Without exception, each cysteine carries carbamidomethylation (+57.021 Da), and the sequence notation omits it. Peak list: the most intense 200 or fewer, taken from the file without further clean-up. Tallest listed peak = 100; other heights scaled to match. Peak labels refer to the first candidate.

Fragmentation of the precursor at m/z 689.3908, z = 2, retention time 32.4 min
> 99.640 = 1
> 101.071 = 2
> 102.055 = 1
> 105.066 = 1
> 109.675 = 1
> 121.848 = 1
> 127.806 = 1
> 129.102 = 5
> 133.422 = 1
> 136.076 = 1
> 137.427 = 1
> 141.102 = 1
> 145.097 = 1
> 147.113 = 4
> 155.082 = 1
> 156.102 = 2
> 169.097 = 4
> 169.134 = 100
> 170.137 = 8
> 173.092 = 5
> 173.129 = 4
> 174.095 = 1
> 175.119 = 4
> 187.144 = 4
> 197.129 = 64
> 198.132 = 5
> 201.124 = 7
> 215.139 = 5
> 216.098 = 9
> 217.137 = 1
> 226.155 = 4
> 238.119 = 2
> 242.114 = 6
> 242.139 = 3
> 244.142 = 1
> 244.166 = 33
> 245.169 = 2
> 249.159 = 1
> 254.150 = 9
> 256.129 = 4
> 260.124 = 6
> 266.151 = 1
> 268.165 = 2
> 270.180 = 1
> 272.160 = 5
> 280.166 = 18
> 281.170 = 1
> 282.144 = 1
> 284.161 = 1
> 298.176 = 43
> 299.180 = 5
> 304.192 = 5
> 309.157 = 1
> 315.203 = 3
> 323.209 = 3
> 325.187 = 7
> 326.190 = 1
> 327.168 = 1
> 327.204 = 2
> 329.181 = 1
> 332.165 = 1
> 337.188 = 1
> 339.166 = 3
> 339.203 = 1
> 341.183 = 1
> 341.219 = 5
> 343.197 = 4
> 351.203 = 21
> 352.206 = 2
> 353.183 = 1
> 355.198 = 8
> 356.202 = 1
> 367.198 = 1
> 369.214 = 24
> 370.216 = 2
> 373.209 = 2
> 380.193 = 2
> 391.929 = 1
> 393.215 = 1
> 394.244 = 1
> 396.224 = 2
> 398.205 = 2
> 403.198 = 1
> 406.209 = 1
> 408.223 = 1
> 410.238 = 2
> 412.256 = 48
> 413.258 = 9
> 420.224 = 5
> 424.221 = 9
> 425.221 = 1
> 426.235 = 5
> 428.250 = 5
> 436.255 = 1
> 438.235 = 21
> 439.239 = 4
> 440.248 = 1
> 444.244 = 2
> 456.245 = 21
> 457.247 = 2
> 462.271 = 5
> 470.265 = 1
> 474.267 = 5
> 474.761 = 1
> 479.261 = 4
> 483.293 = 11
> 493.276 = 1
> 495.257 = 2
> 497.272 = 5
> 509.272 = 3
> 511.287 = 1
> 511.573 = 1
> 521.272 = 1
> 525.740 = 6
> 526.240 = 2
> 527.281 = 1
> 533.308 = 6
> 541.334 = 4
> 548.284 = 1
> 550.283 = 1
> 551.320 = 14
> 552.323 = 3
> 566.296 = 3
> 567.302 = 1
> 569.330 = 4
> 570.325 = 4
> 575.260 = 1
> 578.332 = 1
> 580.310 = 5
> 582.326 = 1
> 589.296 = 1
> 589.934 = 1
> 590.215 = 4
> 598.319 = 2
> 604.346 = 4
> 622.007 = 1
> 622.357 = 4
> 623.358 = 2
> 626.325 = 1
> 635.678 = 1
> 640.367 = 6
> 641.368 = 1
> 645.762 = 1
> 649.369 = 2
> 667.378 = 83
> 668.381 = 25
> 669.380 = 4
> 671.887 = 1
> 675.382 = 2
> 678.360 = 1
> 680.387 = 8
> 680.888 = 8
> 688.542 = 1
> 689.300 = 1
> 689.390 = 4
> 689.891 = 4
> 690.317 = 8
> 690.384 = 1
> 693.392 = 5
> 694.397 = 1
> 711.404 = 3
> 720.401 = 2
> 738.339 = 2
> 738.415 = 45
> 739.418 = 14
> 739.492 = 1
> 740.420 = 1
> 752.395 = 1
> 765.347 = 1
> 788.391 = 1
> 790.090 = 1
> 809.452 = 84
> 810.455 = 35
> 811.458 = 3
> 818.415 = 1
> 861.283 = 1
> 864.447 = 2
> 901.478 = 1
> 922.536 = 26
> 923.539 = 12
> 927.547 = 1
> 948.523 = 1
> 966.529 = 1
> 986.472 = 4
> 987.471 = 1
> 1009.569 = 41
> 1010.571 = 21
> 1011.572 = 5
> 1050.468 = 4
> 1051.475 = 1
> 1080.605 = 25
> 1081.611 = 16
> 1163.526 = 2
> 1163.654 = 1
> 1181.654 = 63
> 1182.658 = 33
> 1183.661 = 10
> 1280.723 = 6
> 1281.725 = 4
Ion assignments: 147.113 y1 +K; 244.166 y2 +P; 315.203 y3 +A; 412.256 y4 +P; 483.293 y5 +A; 570.325 y6 +S; 667.378 y7 +P; 738.415 y8 +A; 809.452 y9 +A; 922.536 y10 +I; 1009.569 y11 +S; 1080.605 y12 +A; 1181.654 y13 +T; 1280.723 y14 +V; 197.129 b2 +PV; 298.176 b3 +T; 369.214 b4 +A; 456.245 b5 +S; 569.330 b6 +I; 640.367 b7 +A; 711.404 b8 +A; 966.529 b11 +PSA; 129.102 y1-H2O; 226.155 y2-H2O; 394.244 y4-H2O; 649.369 y7-H2O; 325.187 y7-H2O++; 720.401 y8-H2O; 396.224 y9-H2O++; 582.326 y13-H2O++; 280.166 b3-H2O; 351.203 b4-H2O; 438.235 b5-H2O; 551.320 b6-H2O; 622.357 b7-H2O; 693.392 b8-H2O; 948.523 b11-H2O; 169.134 a2; 270.180 a3; 341.219 a4; 428.250 a5; 541.334 a6; 680.387 p-H2O++; 689.390 p++; 141.102 int AP-CO; 145.097 int TA-CO; 155.082 int TA-H2O; 169.097 int AP; 173.092 int TA; 173.129 int VT-CO; 201.124 int VT; 238.119 int APS-H2O; 242.114 int TAS-H2O; 254.150 int VTA-H2O; 256.129 int APS; 260.124 int TAS; 266.151 int PAP; 272.160 int VTA; 327.168 int AAPS; 337.188 int APAP; 343.197 int ASIA; 353.183 int PSAP; 373.209 int TASI; 424.221 int PSAPA; 521.272 int PSAPAP; 170.137 a2 isotope; 174.095 int TA isotope; 198.132 b2 isotope; 245.169 y2 isotope; 281.170 b3-H2O isotope; 299.180 b3 isotope; 352.206 b4-H2O isotope; 370.216 b4 isotope; 413.258 y4 isotope; 425.221 int PSAPA isotope; 439.239 b5-H2O isotope; 457.247 b5 isotope; 552.323 b6-H2O isotope; 623.358 b7-H2O isotope; 641.368 b7 isotope; 668.381 y7 isotope; 669.380 y7 2nd isotope; 680.888 p-H2O++ isotope; 689.891 p++ isotope; 694.397 b8-H2O isotope; 739.418 y8 isotope; 740.420 y8 2nd isotope; 810.455 y9 isotope; 811.458 y9 2nd isotope; 923.539 y10 isotope; 1010.571 y11 isotope; 1011.572 y11 2nd isotope; 1081.611 y12 isotope; 1182.658 y13 isotope; 1183.661 y13 2nd isotope; 1281.725 y14 isotope
Sequence: PVTASIAAPSAPAPK (confident, 99%)
PTMs: none; Calculated monoisotopic mass: 1376.7664 Da; Precursor mass error: +0.5 ppm; Bonds covered: 14 of 14; Protein match: Dihydrolipoamide acetyltransferase component of pyruvate dehydrogenase complex (odhB, P74510); Position in protein: 179-193; Species: Synechocystis sp.; Measured neutral mass: 1376.767 Da; Order not shown by the fragments: none

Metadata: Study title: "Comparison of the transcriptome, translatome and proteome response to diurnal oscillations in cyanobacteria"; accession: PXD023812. Species of origin: Synechocystis sp. PCC 6803 substr. GT-I. Recorded for this sample: strain: PCC 6803 substrain GT-I; material: cells; medium: BG-11; setting: turbidostat photobioreactor, artificial day-night light regime, 7% CO2. The sample was digested using trypsin. Measured on Q Exactive HF (HCD).